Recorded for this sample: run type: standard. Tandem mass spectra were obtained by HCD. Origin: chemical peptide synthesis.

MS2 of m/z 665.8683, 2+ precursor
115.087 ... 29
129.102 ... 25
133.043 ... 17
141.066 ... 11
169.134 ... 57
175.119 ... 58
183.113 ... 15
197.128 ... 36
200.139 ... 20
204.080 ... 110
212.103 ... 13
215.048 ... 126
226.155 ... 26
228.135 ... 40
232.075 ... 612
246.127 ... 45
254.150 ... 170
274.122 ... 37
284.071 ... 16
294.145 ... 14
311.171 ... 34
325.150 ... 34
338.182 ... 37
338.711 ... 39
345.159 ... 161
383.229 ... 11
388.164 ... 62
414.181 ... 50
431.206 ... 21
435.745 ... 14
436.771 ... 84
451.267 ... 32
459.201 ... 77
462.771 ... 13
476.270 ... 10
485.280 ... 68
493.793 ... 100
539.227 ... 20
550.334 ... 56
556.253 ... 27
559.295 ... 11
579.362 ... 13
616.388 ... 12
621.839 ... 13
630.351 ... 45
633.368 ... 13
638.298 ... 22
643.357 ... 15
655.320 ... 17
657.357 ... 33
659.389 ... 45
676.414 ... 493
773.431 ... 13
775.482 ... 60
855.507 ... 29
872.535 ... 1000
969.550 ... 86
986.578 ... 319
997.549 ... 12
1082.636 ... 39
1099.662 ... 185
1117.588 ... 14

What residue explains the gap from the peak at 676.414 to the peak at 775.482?
Gap of 99.068 observed, consistent with residue mass 99.068 for valine (V).

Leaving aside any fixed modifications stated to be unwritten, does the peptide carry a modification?
Yes. Modification list: carbamidomethylation on C2.

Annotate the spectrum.
y1 +R: 175.119
y2 +Y: 338.182
y3 +L: 451.267
y4 +K: 579.362
y5 +P: 676.414
y5(2+): 338.711
y6 +V: 775.482
y7 +P: 872.535
y7(2+): 436.771
y8 +N: 986.578
y8(2+): 493.793
y9 +L: 1099.662
y9(2+): 550.334
y10(2+) +C[Carbamidomethyl]: 630.351
b2 +AC[Carbamidomethyl]: 232.075
b3 +L: 345.159
b4 +N: 459.201
b5 +P: 556.253
b6 +V: 655.320
y5-17: 659.389
y7-17: 855.507
y8-17: 969.550
y8-17(2+): 485.280
y9-17: 1082.636
y10-17(2+): 621.839
b5-17: 539.227
b6-17: 638.298
a2: 204.080
a4: 431.206
parent-17(2+): 657.357
internal-PV-28: 169.134
internal-PV: 197.128
internal-LN-28: 200.139
internal-NP: 212.103
internal-PK: 226.155
internal-LN: 228.135
internal-C[Carbamidomethyl]L-28: 246.127
internal-C[Carbamidomethyl]L: 274.122
internal-NPV: 311.171
internal-C[Carbamidomethyl]LN: 388.164
immonium C(cam): 133.043

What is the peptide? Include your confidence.
AC[Carbamidomethyl]LNPVPKLYR
Assignment confidence: 0.99